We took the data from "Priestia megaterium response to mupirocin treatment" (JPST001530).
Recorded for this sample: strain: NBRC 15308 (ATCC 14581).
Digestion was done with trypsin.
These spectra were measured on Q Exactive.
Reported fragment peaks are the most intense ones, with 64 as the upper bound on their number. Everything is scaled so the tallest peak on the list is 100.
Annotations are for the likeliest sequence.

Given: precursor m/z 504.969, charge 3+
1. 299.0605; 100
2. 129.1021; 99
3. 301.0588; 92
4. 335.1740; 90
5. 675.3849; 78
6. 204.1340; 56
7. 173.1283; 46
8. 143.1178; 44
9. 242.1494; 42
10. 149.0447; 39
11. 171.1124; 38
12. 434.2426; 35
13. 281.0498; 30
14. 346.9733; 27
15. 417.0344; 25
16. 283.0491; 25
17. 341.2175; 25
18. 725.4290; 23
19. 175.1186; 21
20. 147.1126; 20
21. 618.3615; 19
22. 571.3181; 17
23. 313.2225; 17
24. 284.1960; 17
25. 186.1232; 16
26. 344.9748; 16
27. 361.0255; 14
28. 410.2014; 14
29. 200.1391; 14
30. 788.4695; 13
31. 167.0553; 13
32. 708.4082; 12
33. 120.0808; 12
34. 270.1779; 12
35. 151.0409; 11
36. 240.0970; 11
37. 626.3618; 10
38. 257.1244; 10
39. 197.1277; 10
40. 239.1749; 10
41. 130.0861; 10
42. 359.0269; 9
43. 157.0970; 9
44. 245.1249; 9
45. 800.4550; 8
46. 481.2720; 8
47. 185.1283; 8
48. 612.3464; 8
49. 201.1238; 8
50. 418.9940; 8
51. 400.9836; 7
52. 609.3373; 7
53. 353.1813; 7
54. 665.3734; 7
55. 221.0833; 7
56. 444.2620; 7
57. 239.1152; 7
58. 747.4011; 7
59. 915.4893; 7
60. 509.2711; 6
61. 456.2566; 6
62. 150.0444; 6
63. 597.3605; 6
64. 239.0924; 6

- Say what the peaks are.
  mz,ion
147.1126,y1
204.1340,y2
335.1740,y3
434.2426,y4
618.3615,y6
675.3849,y7
788.4695,y8
200.1391,b2
456.2566,b4
626.3618,b6
725.4290,b7
129.1021,y1-H2O
130.0861,y1-NH3
186.1232,y2-H2O
609.3373,b6-NH3
708.4082,b7-NH3
242.1494,internal GLA
284.1960,internal IGL
341.2175,internal GLAV

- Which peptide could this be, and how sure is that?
  AKQQIGVIGLAVMGK [secure, 99%]

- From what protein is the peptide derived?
  6-phosphogluconate dehydrogenase, decarboxylating (gnd, A0A0B6AER6), residues 2 to 16.

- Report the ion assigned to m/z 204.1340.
  Ion: y2. m/z: 204.1340. Corresponds to the last 2 residues (GK), charge 1+.

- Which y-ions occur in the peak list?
  y1, y2, y3, y4, y6, y7 and y8.

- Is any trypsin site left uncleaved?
  Cleavage did not occur after K2; the total is 1.